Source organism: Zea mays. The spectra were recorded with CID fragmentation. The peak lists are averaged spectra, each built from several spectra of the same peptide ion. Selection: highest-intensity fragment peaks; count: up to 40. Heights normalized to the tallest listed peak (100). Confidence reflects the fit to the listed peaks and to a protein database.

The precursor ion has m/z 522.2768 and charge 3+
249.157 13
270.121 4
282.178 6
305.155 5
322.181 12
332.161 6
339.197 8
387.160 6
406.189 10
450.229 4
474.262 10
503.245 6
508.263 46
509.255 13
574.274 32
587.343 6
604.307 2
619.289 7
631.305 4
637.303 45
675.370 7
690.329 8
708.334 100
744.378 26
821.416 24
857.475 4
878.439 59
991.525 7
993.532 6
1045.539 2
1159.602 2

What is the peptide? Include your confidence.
{"YIEPAIGLAEWFR": "high, 99%"}

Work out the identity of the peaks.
{"322.18": "y_2+", "508.26": "y_3+", "637.30": "y_4+", "708.33": "y_5+", "821.42": "y_6+", "878.44": "y_7+", "991.53": "y_8+", "1159.60": "y_10+", "406.19": "b_3+", "503.25": "b_4+", "574.27": "b_5+", "744.38": "b_7+", "857.48": "b_8+", "305.16": "y_2-NH3+", "619.29": "y_4-H2O+", "690.33": "y_5-H2O+", "1045.54": "y_9-NH3+", "249.16": "a_2+", "282.18": "int. PAI", "339.20": "int. PAIG", "387.16": "int. AEW"}

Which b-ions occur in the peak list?
b3, b4, b5, b7 and b8.